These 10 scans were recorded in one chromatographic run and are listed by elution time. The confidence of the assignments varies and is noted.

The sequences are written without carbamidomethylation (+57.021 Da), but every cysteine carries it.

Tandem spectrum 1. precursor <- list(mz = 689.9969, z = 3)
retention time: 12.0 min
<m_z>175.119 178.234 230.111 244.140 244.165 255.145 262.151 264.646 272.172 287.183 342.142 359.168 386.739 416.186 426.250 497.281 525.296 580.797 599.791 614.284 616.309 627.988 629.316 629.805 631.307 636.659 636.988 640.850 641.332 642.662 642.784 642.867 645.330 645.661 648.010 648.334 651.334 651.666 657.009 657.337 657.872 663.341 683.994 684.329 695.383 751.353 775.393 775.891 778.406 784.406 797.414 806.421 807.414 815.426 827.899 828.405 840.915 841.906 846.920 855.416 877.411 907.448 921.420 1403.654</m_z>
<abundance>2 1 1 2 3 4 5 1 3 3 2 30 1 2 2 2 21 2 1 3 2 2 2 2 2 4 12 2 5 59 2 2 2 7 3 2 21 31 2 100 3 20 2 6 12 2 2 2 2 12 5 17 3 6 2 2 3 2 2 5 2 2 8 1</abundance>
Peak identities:
175.119,y1
244.140,b2
255.145,y2-NH3
272.172,y2
342.142,b3-NH3
359.168,b3
416.186,b4
426.250,y7^2+
497.281,y4
525.296,y9^2+
657.337,parent-H3PO4^3+
683.994,parent-H2O^3+
684.329,parent-NH3^3+
695.383,y6
806.421,y15-H3PO4^2+
855.416,y15^2+
907.448,y17-H3PO4^2+
921.420,b9-H3PO4
Likeliest peptide: RSN(deam)GPT(ph)HTSPTRPTPQPR (confidence 0.85) / something unlisted (confidence 0.15)
Precursor error: +2.0 ppm
Explained intensity: 46%
Bond coverage: 9 of 17
Taxon: Mus musculus

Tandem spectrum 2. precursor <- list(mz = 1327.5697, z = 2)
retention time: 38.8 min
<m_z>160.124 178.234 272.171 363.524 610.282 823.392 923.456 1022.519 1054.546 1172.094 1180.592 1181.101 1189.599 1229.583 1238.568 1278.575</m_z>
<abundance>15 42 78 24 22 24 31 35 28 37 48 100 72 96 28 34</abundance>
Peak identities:
272.171,y2
610.282,b6
923.456,b9
1022.519,b10
1278.575,parent-H3PO4^2+
Likeliest peptide: AKTDHGAEIVYKS(ph)PVVS(ph)GDTS(ph)PR (confidence 0.30) / AKTDHGAEIVYKS(ph)PVVSGDT(ph)S(ph)PR (confidence 0.10) / AKTDHGAEIVY(ph)KS(ph)PVVSGDTS(ph)PR (confidence 0.10) / something unlisted (confidence 0.50)

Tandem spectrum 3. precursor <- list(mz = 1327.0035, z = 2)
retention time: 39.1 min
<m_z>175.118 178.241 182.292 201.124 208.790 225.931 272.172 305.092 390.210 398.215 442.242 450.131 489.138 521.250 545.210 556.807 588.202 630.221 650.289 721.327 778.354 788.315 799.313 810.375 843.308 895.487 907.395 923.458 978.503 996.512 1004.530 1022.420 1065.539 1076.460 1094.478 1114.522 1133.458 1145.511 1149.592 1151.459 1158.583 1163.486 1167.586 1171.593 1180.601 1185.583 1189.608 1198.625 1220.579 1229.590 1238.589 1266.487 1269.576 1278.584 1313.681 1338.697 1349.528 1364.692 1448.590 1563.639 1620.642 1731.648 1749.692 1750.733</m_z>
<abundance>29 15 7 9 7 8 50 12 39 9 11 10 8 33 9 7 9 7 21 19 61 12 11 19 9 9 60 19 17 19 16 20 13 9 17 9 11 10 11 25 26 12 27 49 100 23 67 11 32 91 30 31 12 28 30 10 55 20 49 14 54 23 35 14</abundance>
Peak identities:
175.118,y1
201.124,b2
305.092,internal CSG
390.210,y3
521.250,y4
545.210,b5-NH3
650.289,y5
721.327,y6
778.354,y7
788.315,b8-NH3
907.395,y8
1022.420,y9
1133.458,y10-H2O
1151.459,y10
1266.487,y11
1349.528,y12-H3PO4
1448.590,y13-H3PO4
1563.639,y14-H3PO4
1620.642,y15-H3PO4
1749.692,y16-H3PO4
Likeliest peptide: LSSNCSGVEGDVT(ph)DEDEGAEMSQR picked at isotope +1 (confidence 0.99)
Explained intensity: 39%
Bond coverage: 11 of 23
Taxon: Mus musculus

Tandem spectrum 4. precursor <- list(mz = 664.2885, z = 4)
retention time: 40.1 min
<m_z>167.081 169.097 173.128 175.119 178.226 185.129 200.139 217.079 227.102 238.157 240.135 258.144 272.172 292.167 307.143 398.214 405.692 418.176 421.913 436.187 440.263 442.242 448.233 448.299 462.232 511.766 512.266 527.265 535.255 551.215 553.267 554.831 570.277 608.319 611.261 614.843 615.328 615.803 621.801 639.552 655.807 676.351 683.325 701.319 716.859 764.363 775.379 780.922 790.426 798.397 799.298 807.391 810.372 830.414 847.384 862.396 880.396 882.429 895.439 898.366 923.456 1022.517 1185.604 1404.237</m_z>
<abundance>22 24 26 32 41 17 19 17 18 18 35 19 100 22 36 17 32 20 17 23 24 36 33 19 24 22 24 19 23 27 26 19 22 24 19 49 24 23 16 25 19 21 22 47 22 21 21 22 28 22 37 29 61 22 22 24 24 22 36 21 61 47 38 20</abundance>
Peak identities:
175.119,y1
200.139,b2
272.172,y2
405.692,b8^2+
442.242,y4-H3PO4
462.232,b9^2+
511.766,b10^2+
512.266,b10^2+ isotope
553.267,b5
701.319,y7-H3PO4
799.298,y7
810.372,b8
898.366,y8
923.456,b9
1022.517,b10
Likeliest peptide: AKTDHGAEIVY(ph)KS(ph)PVVSGDTS(ph)PR (confidence 0.80) / AKTDHGAEIVY(ph)KS(ph)PVVSGDT(ph)SPR (confidence 0.05)
Taxon: Mus musculus

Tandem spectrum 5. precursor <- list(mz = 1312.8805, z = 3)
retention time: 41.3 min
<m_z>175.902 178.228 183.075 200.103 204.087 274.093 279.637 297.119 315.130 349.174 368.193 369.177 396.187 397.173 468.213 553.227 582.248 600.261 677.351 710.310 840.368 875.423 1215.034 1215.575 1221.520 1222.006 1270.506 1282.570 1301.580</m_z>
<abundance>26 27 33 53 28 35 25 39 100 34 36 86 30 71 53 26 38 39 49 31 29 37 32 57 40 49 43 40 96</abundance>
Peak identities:
183.075,b2-NH3
200.103,b2
297.119,b3-H2O
315.130,b3
349.174,y3
396.187,b4-H2O
397.173,b4-NH3
468.213,y8^2+
582.248,b6-H2O
600.261,b6
677.351,y6
710.310,b7-H2O
1282.570,b12-H2O
1301.580,y12-H3PO4
Likeliest peptide: QADVADQQTTELPAENGETENQS(ph)PAS(ph)EEEKEAKSD picked at isotope +1 (confidence 0.45) / something unlisted (confidence 0.55)

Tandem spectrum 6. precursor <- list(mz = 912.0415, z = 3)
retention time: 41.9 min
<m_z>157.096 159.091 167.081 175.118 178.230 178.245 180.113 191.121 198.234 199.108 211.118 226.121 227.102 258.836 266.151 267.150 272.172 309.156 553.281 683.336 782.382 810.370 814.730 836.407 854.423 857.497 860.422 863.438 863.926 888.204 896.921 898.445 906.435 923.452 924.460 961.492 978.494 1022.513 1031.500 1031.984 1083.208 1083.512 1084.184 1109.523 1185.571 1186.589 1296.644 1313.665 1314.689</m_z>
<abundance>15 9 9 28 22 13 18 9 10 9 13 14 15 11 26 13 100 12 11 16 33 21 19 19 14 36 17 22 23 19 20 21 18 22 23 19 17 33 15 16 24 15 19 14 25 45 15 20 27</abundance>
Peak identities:
175.118,y1
272.172,y2
553.281,b5
810.370,b8
906.435,b9-NH3
923.452,b9
924.460,b9 isotope
1022.513,b10
1185.571,b11
1296.644,b12-NH3
1313.665,b12
Likeliest peptide: AKTDHGAEIVYKS(ph)PVVS(ph)GDT(ph)S(ph)PR (confidence 0.50) / AKTDHGAEIVY(ph)KS(ph)PVVS(ph)GDTS(ph)PR (confidence 0.10) / something unlisted (confidence 0.40)

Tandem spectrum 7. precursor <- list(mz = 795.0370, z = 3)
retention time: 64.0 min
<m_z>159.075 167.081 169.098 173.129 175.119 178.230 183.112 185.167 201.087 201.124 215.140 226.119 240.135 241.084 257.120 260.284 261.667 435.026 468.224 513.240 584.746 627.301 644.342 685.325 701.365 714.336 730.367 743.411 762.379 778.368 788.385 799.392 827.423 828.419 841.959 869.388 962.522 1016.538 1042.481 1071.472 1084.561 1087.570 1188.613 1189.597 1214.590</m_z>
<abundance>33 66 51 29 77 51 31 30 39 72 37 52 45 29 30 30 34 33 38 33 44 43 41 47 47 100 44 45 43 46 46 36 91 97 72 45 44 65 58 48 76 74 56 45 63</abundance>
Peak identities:
175.119,y1
584.746,b11^2+
627.301,y5
714.336,y6
788.385,b8
827.423,y7
869.388,b17-NH3^2+
1084.561,y10
Likeliest peptide: RSSAGSLES(ph)NVEGSIISSPHMR picked at isotope +2 (confidence 0.75) / something unlisted (confidence 0.25)

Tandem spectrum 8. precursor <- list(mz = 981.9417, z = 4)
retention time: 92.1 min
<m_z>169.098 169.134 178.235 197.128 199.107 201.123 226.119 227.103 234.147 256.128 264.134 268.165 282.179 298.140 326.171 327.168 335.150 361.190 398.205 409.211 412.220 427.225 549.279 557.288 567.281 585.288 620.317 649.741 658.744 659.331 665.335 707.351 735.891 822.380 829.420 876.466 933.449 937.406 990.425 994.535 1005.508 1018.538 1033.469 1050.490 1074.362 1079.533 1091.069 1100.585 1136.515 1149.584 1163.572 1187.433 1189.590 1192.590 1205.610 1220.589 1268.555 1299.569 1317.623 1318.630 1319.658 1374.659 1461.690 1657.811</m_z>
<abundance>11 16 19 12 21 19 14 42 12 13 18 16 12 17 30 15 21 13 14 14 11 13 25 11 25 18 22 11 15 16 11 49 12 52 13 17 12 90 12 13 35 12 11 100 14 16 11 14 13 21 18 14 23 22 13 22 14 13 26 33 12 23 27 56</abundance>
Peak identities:
169.098,internal AP
169.134,internal PV-CO
197.128,internal PV
199.107,internal PE-CO
201.123,internal VT
227.103,internal PE
256.128,internal SAP
268.165,internal VAP
298.140,internal APE
326.171,internal PEV
335.150,y2
549.279,y4
585.288,internal PEVTSA
620.317,y5
659.331,y12^2+
707.351,y6
822.380,y7
829.420,y16^2+
937.406,y8
1033.469,y9-NH3
1050.490,y9
1074.362,b11-H3PO4
1163.572,y10
1187.433,b12-H3PO4
1220.589,y11
1317.623,y12
1318.630,y12 isotope
1374.659,y13
1461.690,y14
1657.811,y16
Likeliest peptide: LAS(ph)PS(ph)GSTSS(ph)GLEVVAPEVTSAPVSGPGILDDSATICR (confidence 0.15) / LAS(ph)PSGS(ph)TSS(ph)GLEVVAPEVTSAPVSGPGILDDSATICR (confidence 0.10) / LAS(ph)PS(ph)GSTS(ph)SGLEVVAPEVTSAPVSGPGILDDSATICR (confidence 0.10) / LAS(ph)PS(ph)GS(ph)TSSGLEVVAPEVTSAPVSGPGILDDSATICR (confidence 0.10) / something unlisted (confidence 0.55)

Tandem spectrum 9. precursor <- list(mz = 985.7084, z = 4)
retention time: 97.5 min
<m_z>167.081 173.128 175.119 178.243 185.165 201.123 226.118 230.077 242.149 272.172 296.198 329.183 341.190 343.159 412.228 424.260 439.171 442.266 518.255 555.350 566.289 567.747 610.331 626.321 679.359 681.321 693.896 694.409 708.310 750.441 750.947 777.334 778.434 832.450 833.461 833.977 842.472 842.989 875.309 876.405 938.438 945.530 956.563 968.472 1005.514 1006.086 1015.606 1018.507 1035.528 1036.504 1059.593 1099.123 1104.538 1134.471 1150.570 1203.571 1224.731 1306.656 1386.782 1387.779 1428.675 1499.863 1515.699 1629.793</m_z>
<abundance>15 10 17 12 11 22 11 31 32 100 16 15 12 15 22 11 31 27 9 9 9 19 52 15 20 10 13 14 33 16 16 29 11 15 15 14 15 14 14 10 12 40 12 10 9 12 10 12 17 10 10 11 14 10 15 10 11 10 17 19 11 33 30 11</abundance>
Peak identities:
173.128,a2
175.119,y1
201.123,b2
242.149,internal LQ
272.172,y2
296.198,b3-H2O
329.183,internal SLQ
341.190,y3-H3PO4
343.159,internal GVDA
412.228,y4-H3PO4
424.260,b4-H2O
439.171,y3
442.266,b4
555.350,b5
610.331,y6-H3PO4
693.896,b12^2+
708.310,y6
750.441,b13^2+
750.947,b13^2+ isotope
777.334,y7-H3PO4
833.977,b15-NH3^2+
842.472,b15^2+
875.309,y7
876.405,y8-H3PO4
1386.782,b12
1387.779,b12 isotope
1499.863,b13
Likeliest peptide: LSLQLPILHHAYLPSIGGVDASCVS(ph)PCVS(ph)PTAS(ph)PR (confidence 0.70) / LSLQLPILHHAYLPSIGGVDAS(ph)CVSPCVS(ph)PTAS(ph)PR (confidence 0.05) / something unlisted (confidence 0.25)

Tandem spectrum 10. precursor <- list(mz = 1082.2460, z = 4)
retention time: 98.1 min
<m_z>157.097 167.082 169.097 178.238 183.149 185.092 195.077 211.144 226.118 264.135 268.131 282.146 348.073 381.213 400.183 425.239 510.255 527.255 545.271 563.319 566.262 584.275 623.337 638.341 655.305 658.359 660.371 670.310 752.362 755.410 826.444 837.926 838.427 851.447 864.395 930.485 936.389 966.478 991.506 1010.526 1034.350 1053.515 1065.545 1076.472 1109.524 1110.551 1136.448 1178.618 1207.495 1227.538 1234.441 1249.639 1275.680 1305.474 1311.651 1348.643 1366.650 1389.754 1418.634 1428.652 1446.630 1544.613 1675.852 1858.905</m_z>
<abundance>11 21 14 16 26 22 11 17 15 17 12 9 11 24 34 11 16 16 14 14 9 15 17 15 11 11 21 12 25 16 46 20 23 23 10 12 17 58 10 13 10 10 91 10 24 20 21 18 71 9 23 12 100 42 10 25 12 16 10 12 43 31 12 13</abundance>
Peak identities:
157.097,internal PS-CO
167.082,internal PS-H2O
169.097,internal AP
183.149,internal PL-CO
185.092,internal PS
211.144,internal PL
264.135,internal PSP-H2O
282.146,internal PSP
381.213,y3
400.183,internal PSTN
425.239,internal PLVD
510.255,y4
563.319,internal PPSPLA
623.337,y5
638.341,y11^2+
837.926,y15^2+
838.427,y15^2+ isotope
851.447,y7
864.395,b17-H3PO4^2+
936.389,b8-H3PO4
966.478,y8
1034.350,b8
1053.515,y19-NH3^2+
1065.545,y9
1110.551,y20^2+
1136.448,b10-H3PO4
1178.618,y10
1207.495,b11-H3PO4
1234.441,b10
1275.680,y11
1305.474,b11
1446.630,b14-H3PO4
1544.613,b14
Likeliest peptide: S(ph)LLRS(ph)DSDEAAPAAPSPPPSPLAPS(ph)PSTNPLVDVELESFK (confidence 0.15) / S(ph)LLRS(ph)DSDEAAPAAPSPPPS(ph)PLAPSPSTNPLVDVELESFK (confidence 0.15) / S(ph)LLRSDS(ph)DEAAPAAPSPPPSPLAPS(ph)PSTNPLVDVELESFK (confidence 0.10) / S(ph)LLRSDS(ph)DEAAPAAPSPPPS(ph)PLAPSPSTNPLVDVELESFK (confidence 0.10) / something unlisted (confidence 0.50)

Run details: The biological material was derived from Mus musculus. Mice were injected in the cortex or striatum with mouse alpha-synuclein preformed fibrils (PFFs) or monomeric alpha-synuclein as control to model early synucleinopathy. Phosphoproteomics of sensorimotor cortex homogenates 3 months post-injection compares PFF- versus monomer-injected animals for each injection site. Recorded for this sample: strain: C57; material: sensorimotor cortex homogenate; treatment: monomeric alpha-synuclein (control); time: 3 months post-injection; extract: phosphopeptide enrichment (PolyMAC). The proteins were cleaved with trypsin. Instrument: Orbitrap Fusion Lumos (fragmentation by HCD).